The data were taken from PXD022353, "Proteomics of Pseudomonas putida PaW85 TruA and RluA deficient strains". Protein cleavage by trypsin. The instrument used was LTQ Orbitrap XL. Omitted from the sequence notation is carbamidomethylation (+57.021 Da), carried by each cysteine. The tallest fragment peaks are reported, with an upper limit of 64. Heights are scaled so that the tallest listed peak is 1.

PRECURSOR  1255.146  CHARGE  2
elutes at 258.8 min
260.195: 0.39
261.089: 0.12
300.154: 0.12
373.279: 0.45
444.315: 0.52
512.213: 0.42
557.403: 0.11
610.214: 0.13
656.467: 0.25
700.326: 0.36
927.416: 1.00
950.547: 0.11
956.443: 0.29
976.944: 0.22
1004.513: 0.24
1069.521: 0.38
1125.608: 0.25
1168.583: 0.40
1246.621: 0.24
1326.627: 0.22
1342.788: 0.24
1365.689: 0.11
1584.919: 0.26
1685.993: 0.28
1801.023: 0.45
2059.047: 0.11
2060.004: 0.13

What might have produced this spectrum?
MESFDVDTGGKDLMVLDVLALIK
Certainty: 0.99

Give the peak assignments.
260.195 [y2], 261.089 [b2], 373.279 [y3], 444.315 [y4], 557.403 [y5], 610.214 [b5], 656.467 [y6], 927.416 [b17++], 950.547 [y18++], 976.944 [b18++], 1246.621 [parent-NH3++], 1342.788 [y12], 1584.919 [y15], 1685.993 [y16], 1801.023 [y17]

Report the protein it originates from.
Succinate dehydrogenase iron-sulfur subunit (sdhB, Q88FA8), residues 19 to 41.

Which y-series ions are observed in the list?
y2, y3, y4, y5, y6, y12, y15, y16, y17 and y18.

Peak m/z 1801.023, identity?
m/z 1801.023, ion y17, the last 17 residues (DTGGKDLMVLDVLALIK), charge 1+.

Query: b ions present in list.
b2, b5, b17 and b18.